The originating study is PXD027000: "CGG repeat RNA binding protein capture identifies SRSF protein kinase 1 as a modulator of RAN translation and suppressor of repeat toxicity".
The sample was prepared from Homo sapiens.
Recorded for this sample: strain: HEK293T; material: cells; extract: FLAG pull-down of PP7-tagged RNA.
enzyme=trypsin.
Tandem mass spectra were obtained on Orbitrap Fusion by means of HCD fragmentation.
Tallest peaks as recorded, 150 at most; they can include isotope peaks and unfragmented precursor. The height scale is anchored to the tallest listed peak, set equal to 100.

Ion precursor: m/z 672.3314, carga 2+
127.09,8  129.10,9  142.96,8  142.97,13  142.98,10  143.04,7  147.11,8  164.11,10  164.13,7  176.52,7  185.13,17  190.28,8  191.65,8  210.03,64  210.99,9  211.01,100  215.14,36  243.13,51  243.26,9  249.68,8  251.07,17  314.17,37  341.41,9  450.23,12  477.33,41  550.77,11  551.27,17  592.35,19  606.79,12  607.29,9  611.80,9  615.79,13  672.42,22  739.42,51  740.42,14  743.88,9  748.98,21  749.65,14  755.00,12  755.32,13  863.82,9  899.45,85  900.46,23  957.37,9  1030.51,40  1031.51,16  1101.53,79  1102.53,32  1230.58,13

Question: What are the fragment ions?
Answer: y1 +R(+10) = 185.13, y4 +GVK(+8) = 477.33, y5 +D = 592.35, y6 +F = 739.42, y7 +C(cam) = 899.45, y7++ = 450.23, y9 +AM = 1101.53, y9++ = 551.27, y10 +E = 1230.58, y10++ = 615.79, b2 +LE = 243.13, b3 +A = 314.17, y10-H2O++ = 606.79, a2 = 215.14, y10-H2O++ iso1 = 607.29, y6 iso1 = 740.42, y7 iso1 = 900.46, y9 iso1 = 1102.53

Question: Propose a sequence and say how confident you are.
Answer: LEAMC(cam)FDGVK(+8)R(+10) (prob. 99%)

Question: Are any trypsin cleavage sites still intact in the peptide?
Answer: Zero.

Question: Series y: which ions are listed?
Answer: y1, y4, y5, y6, y7, y9 and y10.